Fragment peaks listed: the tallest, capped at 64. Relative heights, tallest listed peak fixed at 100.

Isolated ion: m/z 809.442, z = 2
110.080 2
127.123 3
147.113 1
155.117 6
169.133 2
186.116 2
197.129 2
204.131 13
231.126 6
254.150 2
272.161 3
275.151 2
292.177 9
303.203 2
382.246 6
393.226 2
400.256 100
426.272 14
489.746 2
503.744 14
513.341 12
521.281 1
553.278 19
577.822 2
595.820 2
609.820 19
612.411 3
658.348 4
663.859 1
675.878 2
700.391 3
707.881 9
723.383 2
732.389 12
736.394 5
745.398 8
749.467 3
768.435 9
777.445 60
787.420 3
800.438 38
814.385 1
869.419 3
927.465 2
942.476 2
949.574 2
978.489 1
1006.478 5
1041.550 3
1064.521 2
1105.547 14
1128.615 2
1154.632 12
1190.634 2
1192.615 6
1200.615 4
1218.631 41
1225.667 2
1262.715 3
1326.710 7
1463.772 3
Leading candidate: (+26)-KHTM(ox)ESLHVIPVGK (confidence 90%)
PTMs: an acetaldehyde adduct on the N-terminus and oxidation on M4
Matched intensity: 84%
Bond coverage: 10 of 13
Order not fixed by the main ion series: M4-L7
Peak annotations: 127.123 a1 | 147.113 y1 | 155.117 b1 | 169.133 internal PV-CO | 197.129 internal PV | 254.150 internal PVG | 275.151 b2-NH3 | 292.177 b2 | 303.203 y3 | 382.246 y4-H2O | 393.226 b3 | 400.256 y4 | 503.744 b8²⁺ | 513.341 y5 | 553.278 b9²⁺ | 609.820 b10²⁺ | 612.411 y6 | 658.348 b11²⁺ | 663.859 y12²⁺ | 700.391 y13-CH4SO²⁺ | 707.881 b12²⁺ | 723.383 y13-H2O²⁺ | 732.389 y13²⁺ | 736.394 b13²⁺ | 749.467 y7 | 777.445 p-CH4SO²⁺ | 800.438 p-H2O²⁺ | 869.419 b7 | 942.476 b8-CH4SO | 978.489 a8 | 1006.478 b8 | 1041.550 b9-CH4SO | 1105.547 b9 | 1154.632 b10-CH4SO | 1190.634 a10 | 1200.615 b10-H2O | 1218.631 b10 | 1225.667 y11 | 1262.715 y12-CH4SO | 1326.710 y12 | 1463.772 y13

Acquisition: The sample was prepared from Heligmosomoides polygyrus bakeri. Protease: trypsin. Recorded on LTQ Orbitrap Elite.